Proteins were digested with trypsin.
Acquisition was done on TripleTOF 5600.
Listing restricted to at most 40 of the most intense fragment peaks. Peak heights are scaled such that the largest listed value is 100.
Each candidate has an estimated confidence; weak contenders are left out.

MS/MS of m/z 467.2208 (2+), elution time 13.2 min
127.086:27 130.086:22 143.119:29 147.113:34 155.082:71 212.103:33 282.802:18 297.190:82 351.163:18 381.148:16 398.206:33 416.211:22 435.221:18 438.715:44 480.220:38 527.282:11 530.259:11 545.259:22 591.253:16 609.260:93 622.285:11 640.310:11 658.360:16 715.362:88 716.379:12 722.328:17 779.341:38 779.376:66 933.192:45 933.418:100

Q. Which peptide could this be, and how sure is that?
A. GPGLEEGM[+15.9949]K (confidence 99%)

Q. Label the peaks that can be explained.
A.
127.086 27 a2
130.086 22 y1-NH3
143.119 29 ?
147.113 34 y1
155.082 71 b2
212.103 33 b3
282.802 18 ?
297.190 82 ?
351.163 18 ?
381.148 16 ?
398.206 33 ?
416.211 22 ?
435.221 18 precursor-CH4SO++
438.715 44 y8++
480.220 38 y4
527.282 11 ?
530.259 11 ?
545.259 22 y5-CH4SO
591.253 16 y5-H2O
609.260 93 y5
622.285 11 b7-H2O
640.310 11 ?
658.360 16 ?
715.362 88 y7-CH4SO
716.379 12 ?
722.328 17 y6
779.341 38 ?
779.376 66 ?
933.192 45 ?
933.418 100 ?

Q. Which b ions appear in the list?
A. b2 and b3.

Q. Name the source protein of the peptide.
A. 2-dehydro-3-deoxyphosphooctonate aldolase (kdsA, Q8XDE7, Escherichia coli), residues 71 to 79.

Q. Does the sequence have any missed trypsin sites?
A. The peptide contains none.